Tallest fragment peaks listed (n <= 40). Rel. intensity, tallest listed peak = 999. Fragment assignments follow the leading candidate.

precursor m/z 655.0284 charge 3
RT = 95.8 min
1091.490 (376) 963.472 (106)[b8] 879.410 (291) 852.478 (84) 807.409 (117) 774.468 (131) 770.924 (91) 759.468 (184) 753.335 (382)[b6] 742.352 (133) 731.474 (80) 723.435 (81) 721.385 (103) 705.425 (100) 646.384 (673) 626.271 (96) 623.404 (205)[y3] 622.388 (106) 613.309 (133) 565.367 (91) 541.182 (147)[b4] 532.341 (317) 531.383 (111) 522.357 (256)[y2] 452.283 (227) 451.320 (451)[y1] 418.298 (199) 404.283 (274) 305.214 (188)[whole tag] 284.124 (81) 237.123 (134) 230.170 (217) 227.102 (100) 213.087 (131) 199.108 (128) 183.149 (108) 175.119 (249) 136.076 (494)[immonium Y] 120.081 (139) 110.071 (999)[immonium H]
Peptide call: C(+57.02)NEHLVPILTYTAK(+304.21)
Estimated confidence: likely

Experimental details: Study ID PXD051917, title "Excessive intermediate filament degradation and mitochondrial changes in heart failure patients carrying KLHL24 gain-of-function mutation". Organism(s): Homo sapiens. The study asks how a gain-of-function mutation in the ubiquitin ligase adaptor KLHL24 causes heart failure. It compares patient-derived induced pluripotent stem cell cardiomyocytes carrying the mutation with gene-repaired isogenic controls by TMT proteomics, and patient left ventricle tissue with control tissue by label-free proteomics. The sample was digested using trypsin. Spectra were acquired by HCD fragmentation; the instrument was Orbitrap Exploris 480.